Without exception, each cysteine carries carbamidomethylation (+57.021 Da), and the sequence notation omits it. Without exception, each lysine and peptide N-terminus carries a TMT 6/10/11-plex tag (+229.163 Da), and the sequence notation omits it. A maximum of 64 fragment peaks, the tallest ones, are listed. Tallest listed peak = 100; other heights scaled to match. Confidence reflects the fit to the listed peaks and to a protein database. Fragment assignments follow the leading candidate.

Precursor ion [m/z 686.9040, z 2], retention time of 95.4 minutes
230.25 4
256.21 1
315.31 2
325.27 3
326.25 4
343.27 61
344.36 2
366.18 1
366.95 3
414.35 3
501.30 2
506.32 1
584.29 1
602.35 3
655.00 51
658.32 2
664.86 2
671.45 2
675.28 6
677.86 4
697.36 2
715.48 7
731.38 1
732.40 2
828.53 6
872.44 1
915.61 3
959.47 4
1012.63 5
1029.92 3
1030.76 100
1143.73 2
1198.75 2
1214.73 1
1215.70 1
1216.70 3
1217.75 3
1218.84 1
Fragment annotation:
y9	959.47
b2	414.35
b3	501.30
b4	602.35
b5	715.48
b6	828.53
b7	915.61
b10	1198.75
y3-H2O	325.27
y3-NH3	326.25
a1	315.31
y3 or b1	343.27
y10 or b8	1030.76
p-H2O^2+	677.86
Suggested sequence: IASTILSDPAR
ID confidence: 99%
Alternative assignments: nothing close
Theoretical neutral mass: 1371.7925 Da
Mass error: +0.7 ppm
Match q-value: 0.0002
Organism: Paratrimastix pyriformis
Order not fixed by the main ion series: I1-A2, D8-A10

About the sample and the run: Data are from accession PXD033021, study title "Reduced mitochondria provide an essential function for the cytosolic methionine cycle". Taxon: Paratrimastix pyriformis. Enzyme used for proteolysis: trypsin. The fragmentation method was CID, and the measurements were made on Orbitrap Fusion. Fragment masses are of low resolution, good to about 0.5 m/z.